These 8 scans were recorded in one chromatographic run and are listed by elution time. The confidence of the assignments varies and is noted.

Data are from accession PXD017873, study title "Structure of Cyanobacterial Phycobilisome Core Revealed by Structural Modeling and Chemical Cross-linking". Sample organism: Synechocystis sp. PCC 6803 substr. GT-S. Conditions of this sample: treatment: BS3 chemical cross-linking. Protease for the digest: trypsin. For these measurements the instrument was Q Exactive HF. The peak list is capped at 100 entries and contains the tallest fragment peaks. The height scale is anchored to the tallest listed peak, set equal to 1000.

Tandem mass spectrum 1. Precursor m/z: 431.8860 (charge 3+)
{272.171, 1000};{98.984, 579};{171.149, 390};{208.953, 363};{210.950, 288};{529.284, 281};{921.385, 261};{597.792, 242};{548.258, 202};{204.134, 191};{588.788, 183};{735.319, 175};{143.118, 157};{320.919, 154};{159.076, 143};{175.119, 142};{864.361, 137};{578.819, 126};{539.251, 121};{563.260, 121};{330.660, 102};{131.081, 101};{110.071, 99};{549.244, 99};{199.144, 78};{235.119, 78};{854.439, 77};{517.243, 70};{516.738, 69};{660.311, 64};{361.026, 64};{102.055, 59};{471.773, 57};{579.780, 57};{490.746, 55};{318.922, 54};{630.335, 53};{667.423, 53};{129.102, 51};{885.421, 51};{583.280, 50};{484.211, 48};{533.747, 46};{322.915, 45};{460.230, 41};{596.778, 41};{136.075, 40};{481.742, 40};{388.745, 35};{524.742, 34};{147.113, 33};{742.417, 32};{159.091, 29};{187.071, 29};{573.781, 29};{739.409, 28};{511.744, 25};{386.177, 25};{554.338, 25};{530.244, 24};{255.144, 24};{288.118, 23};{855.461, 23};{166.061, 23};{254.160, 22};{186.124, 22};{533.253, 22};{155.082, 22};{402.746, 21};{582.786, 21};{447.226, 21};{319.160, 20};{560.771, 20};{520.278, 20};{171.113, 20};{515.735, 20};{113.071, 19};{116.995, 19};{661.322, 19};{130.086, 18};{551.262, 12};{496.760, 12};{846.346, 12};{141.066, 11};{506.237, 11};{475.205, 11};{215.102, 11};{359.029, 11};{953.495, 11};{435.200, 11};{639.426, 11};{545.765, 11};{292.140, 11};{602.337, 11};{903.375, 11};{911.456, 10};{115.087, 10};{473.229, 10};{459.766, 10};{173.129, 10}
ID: VVDSLGRPIDGK + a calcium ion in place of two protons (+37.947 Da) (site open)
Assignment confidence: 90%
Source protein: ATP synthase subunit alpha (atpA, P27179)
Explained peaks:
129.10 y1-H2O
130.09 y1-NH3
147.11 y1
171.15 a2
186.12 y2-H2O
199.14 b2
204.13 y2
319.16 y3
471.77 y9++
539.25 y10-H2O++
545.77 b10++
548.26 y10++
588.79 y11-H2O++
597.79 y11++
742.42 y7

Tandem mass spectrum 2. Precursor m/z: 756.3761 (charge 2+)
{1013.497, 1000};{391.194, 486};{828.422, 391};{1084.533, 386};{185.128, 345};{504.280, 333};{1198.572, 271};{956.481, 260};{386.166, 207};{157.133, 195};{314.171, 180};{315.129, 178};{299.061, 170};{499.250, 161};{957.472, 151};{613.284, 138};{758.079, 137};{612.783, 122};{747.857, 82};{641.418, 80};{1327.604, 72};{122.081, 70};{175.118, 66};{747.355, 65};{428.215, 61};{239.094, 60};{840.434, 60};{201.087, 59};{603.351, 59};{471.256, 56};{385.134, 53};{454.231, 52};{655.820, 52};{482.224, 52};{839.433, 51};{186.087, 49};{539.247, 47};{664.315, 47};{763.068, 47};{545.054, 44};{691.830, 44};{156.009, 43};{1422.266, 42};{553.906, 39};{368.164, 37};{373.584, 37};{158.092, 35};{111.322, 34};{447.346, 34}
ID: IAENAGQN(-nh3)GAVISER
Assignment confidence: 70%
Explained peaks:
157.13 a2
158.09 y1-NH3
175.12 y1
185.13 b2
186.09 internal NA
201.09 internal AE
314.17 b3
315.13 internal AEN
386.17 internal AENA
391.19 y3
428.22 b4
471.26 a5
482.22 b5-NH3
499.25 b5
504.28 y4
539.25 b6-NH3
603.35 y5
664.32 y13++
747.86 p-NH3++
828.42 y8
956.48 y9
1013.50 y10
1084.53 y11
1198.57 y12
1327.60 y13

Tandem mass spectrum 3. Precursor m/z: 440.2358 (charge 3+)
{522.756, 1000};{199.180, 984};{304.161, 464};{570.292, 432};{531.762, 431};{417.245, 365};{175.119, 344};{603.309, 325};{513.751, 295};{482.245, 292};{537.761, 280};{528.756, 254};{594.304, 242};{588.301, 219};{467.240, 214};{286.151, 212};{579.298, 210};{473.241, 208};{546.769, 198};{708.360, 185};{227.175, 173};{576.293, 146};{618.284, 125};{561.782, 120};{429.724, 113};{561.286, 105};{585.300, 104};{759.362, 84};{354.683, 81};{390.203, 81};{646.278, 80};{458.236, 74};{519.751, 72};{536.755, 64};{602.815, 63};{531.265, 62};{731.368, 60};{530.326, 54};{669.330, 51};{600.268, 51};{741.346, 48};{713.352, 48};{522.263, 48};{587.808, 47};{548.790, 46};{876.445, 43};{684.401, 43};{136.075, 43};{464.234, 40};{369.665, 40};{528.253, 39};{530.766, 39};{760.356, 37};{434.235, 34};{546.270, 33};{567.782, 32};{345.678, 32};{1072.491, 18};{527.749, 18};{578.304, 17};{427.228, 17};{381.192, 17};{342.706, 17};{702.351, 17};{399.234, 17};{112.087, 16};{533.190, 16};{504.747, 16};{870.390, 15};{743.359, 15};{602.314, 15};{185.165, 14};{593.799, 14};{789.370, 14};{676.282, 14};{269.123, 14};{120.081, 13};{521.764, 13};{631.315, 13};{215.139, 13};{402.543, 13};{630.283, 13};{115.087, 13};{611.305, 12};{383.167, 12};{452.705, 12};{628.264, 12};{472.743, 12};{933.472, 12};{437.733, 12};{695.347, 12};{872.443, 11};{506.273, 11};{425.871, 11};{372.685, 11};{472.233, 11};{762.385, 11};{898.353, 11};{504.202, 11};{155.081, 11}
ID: no reliable match

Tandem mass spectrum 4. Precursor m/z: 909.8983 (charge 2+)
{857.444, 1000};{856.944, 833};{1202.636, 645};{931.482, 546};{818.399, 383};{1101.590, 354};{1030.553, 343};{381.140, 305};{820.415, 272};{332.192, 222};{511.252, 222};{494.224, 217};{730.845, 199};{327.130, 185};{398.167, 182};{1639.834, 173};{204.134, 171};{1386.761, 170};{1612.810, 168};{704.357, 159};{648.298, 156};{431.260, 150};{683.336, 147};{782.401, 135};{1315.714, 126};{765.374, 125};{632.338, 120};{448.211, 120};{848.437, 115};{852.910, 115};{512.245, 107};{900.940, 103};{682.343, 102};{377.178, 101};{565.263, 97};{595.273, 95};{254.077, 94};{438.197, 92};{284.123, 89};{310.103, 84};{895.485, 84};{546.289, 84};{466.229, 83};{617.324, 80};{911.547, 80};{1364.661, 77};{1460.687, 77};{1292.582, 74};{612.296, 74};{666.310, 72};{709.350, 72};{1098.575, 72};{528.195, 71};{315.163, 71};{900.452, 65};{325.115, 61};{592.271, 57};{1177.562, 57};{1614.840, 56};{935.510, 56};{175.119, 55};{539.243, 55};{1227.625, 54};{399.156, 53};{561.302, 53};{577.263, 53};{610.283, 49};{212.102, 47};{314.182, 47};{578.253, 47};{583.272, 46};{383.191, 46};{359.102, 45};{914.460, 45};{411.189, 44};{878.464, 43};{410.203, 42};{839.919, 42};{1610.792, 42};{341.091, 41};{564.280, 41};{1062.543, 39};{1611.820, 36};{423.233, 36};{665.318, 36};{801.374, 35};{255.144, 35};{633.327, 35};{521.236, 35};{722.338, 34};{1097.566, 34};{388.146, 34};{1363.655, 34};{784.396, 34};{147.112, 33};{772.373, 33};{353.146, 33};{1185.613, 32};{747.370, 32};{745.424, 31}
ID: C(cam)SQ(-nh3)PADDESTIALASDR
Assignment confidence: 40%
Explained peaks:
175.12 y1
341.09 b3-H2O
359.10 b3
377.18 y3
448.21 y4
561.30 y5
632.34 y6
722.34 y14-NH3++
730.85 y14++
745.42 y7
1062.54 y10
1177.56 y11
1292.58 y12
1363.66 y13
1460.69 y14

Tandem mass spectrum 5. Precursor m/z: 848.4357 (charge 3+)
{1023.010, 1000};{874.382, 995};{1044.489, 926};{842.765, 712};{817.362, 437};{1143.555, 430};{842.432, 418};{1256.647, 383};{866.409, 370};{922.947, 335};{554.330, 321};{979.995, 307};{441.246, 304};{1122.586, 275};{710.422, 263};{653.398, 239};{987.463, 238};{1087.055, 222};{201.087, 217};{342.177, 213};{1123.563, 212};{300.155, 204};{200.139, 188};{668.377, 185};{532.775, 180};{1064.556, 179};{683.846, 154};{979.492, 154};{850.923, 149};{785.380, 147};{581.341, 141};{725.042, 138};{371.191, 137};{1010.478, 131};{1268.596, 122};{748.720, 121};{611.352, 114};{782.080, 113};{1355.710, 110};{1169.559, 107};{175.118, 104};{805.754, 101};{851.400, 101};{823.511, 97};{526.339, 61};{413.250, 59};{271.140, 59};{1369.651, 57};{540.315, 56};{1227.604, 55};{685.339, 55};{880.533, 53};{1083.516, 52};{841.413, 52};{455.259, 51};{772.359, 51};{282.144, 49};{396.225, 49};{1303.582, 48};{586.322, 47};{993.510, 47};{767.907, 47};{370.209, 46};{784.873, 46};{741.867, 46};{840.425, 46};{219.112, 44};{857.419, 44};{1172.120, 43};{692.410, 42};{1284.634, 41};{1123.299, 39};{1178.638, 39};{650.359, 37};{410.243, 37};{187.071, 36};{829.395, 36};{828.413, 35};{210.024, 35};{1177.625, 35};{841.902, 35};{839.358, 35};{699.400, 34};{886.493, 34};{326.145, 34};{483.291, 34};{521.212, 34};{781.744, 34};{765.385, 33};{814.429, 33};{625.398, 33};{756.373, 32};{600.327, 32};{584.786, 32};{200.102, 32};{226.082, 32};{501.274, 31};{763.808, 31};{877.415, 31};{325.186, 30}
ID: EAVAKSLLYSDVTRPGGNMYTTR(me)
Assignment confidence: 30%
Lower-ranked matches: EAVAKSLLYSDVTR(me)PGGNMYTTR - 10%
Positional isomers that this scan does not fully resolve.
Explained peaks, taking the likeliest candidate:
201.09 b2
282.14 b3-H2O
300.16 b3
326.15 internal PGGN
371.19 b4
586.32 b6
683.85 y12++
685.34 y5
699.40 b7
748.72 y20+++
781.74 y21+++
784.87 y14++
839.36 y7-NH3
842.43 p-H2O+++
842.77 p-NH3+++
857.42 y15-H2O++
866.41 y15++
922.95 y16++
979.49 y17++
980.00 y17++ iso1
1010.48 y9
1023.01 y18++
1087.06 y19++
1122.59 y20++
1169.56 b22-NH3++
1172.12 y21++
1177.63 b11
1178.64 b11 iso1

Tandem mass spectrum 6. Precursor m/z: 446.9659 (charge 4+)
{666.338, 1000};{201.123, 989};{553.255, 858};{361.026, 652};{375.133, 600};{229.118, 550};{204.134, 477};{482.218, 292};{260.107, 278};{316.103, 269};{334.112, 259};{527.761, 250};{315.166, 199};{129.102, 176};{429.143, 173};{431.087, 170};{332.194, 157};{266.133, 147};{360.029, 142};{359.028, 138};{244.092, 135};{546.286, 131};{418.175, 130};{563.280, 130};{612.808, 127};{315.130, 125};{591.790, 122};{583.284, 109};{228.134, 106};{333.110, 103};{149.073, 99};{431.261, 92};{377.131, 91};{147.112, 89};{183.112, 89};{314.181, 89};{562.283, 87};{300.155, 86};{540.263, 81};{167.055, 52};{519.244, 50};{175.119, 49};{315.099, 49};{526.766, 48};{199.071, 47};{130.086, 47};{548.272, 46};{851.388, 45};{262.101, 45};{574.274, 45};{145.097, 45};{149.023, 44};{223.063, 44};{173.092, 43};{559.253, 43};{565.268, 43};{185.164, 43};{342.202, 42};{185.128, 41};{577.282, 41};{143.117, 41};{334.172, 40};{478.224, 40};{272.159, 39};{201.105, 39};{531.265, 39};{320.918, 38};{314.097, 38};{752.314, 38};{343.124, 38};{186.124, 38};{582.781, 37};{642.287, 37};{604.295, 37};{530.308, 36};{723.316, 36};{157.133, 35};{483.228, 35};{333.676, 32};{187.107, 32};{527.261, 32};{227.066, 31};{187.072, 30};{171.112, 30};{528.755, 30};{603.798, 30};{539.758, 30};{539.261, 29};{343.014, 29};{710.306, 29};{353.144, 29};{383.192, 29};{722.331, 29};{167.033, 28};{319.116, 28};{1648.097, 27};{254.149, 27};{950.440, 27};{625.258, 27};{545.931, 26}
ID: MQDAITAVINSADVQGK with an aluminium ion in place of three protons (+23.958 Da) (unlocalised)
Assignment confidence: 90%
Source protein: Allophycocyanin beta chain (apcB, Q01952)
Explained peaks:
129.10 y1-H2O
130.09 y1-NH3
147.11 y1
186.12 y2-H2O
187.11 y2-NH3
204.13 y2
254.15 internal TAV-H2O
260.11 b2
272.16 internal TAV
300.16 internal DAI
314.18 y3-H2O
315.13 internal QDA
315.17 y3-NH3
332.19 y3
375.13 b3
429.14 b4-NH3
431.26 y4
478.22 y9++
519.24 y10-NH3++
527.76 y10++
559.25 b5
563.28 y11++
642.29 b6-H2O
710.31 y7-H2O

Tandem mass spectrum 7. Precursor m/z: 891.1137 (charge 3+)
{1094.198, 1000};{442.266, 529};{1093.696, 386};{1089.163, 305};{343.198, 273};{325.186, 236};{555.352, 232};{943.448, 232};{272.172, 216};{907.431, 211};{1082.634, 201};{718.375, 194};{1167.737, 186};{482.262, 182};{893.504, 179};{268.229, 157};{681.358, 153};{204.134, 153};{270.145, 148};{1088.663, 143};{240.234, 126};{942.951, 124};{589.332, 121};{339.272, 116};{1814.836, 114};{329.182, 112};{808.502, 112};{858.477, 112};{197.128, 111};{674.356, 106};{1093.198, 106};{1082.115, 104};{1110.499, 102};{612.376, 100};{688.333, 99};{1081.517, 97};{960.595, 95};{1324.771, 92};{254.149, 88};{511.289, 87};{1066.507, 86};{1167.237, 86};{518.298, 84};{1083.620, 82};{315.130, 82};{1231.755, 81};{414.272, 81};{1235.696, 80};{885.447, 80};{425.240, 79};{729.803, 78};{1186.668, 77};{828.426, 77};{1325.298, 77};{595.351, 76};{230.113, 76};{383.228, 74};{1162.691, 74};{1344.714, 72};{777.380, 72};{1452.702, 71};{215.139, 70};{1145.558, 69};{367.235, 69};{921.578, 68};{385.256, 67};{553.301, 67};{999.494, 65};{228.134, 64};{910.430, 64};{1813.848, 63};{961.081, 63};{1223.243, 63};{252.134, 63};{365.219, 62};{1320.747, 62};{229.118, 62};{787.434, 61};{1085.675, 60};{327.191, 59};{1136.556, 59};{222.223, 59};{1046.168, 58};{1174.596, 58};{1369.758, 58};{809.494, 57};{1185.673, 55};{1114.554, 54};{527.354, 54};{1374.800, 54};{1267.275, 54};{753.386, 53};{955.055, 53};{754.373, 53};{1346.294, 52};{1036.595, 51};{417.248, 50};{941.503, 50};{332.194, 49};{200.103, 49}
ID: PATLQYLAPYTGATLAEHFMYQGK
Assignment confidence: 99%
Precursor mass error: +1.5 ppm
Explained intensity: 19%
Bonds covered: 12 of 23
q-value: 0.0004
Source protein: ATP synthase subunit alpha (atpA, P27179)
Explained peaks:
204.13 y2
252.13 b3-H2O
270.15 b3
332.19 y3
365.22 b4-H2O
383.23 b4
511.29 b5
674.36 b6
777.38 y14++
787.43 b7
858.48 b8
885.45 p-NH3+++
907.43 y16++
910.43 y7
942.95 y17++
943.45 y17++ iso1
999.49 y18++
1110.50 y9
1136.56 y20-NH3++
1452.70 y13
1813.85 y16
1814.84 y16 iso1

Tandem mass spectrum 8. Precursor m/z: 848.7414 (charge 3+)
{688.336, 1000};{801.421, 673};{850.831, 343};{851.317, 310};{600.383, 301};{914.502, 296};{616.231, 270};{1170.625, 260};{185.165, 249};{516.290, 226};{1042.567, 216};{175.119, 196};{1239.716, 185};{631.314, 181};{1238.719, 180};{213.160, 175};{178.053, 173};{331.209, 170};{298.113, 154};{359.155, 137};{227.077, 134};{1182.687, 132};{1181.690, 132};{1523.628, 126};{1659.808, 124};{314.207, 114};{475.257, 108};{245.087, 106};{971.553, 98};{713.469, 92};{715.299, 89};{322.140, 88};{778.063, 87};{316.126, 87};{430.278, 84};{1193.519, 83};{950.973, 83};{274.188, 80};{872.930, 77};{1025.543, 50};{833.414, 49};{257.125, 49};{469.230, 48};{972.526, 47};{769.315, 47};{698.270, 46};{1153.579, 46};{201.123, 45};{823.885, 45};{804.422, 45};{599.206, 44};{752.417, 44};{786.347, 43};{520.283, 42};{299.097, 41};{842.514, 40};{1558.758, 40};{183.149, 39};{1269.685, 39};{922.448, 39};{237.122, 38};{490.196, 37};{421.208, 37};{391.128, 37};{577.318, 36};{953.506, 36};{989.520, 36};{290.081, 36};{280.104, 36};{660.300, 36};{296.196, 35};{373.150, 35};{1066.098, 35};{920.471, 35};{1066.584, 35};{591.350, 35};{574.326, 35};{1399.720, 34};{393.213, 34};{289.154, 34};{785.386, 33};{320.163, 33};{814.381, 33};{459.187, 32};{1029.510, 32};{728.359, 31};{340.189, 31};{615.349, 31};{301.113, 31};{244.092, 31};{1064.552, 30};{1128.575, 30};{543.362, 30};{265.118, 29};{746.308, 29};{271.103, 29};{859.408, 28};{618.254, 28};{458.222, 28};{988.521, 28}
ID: (carb)-NSAGNEVAVTC(cam)EVQQLLGDNQVR
Assignment confidence: 85%
Precursor mass error: -0.4 ppm
Explained intensity: 48%
Bonds covered: 18 of 22
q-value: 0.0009
Source protein: ATP synthase subunit beta (atpD, P26527)
Explained peaks:
175.12 y1
201.12 internal VT
227.08 b2-H2O
244.09 internal NE
245.09 b2
257.13 internal QQ
274.19 y2
290.08 internal C(cam)E
298.11 b3-H2O
299.10 b3-NH3
301.11 internal GNE
316.13 b3
373.15 b4
391.13 internal TC(cam)E
490.20 internal VTC(cam)E
516.29 y4
599.21 b6-NH3
616.23 b6
631.31 y5
688.34 y6
698.27 b7-NH3
715.30 b7
769.32 b8-NH3
801.42 y7
914.50 y8
1025.54 y9-NH3
1029.51 y18++
1042.57 y9
1170.63 y10
1269.69 y11
1558.76 y13
1659.81 y14